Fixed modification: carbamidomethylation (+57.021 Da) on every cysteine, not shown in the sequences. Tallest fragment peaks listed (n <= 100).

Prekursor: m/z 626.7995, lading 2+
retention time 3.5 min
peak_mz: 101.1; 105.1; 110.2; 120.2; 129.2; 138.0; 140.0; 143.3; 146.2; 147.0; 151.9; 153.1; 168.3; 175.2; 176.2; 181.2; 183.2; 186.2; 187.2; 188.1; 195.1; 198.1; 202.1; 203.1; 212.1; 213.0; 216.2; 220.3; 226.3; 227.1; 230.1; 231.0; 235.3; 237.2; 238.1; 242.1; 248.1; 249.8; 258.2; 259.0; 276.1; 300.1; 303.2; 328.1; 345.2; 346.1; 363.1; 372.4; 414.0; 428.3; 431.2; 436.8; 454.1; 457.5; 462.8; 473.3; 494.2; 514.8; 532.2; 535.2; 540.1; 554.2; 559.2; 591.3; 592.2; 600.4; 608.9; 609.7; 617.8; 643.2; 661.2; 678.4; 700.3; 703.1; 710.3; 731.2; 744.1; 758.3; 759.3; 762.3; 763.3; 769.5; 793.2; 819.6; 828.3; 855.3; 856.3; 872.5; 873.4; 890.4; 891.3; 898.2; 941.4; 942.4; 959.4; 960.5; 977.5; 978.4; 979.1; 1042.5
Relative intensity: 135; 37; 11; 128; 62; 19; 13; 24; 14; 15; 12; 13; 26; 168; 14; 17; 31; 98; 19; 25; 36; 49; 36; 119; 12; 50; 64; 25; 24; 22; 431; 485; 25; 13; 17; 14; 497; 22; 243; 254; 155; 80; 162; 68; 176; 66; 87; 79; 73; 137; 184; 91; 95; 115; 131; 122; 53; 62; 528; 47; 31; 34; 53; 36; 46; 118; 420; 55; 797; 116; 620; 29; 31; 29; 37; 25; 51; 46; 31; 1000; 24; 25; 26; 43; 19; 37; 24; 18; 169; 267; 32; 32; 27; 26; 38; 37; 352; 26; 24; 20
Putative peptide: QFSQTETQQR (confidence 0.99)
Mods: none
Calculated mass: 1251.5844 Da
Precursor error: +0.1 ppm
Explained intensity: 59%
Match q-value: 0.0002
Order not fixed by the main ion series: Q1-F2
Peak assignments:
175.2  y1
303.2  y2
431.2  y3
532.2  y4
661.2  y5
762.3  y6
890.4  y7
977.5  y8
276.1  b2
363.1  b3
592.2  b5
873.4  y7-NH3
436.8  y7-H2O²⁺
959.4  y8-H2O
258.2  b2-H2O
259.0  b2-NH3
345.2  b3-H2O
473.3  b4-H2O
101.1  a1
248.1  a2
617.8  parent-H2O²⁺
120.2  imm. F
763.3  y6+i
891.3  y7+i
978.4  y8+i

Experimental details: Digest: trypsin. Mass spectrometer: Orbitrap Fusion Lumos. Fragments were measured at unit resolution, so match them within 0.5 m/z.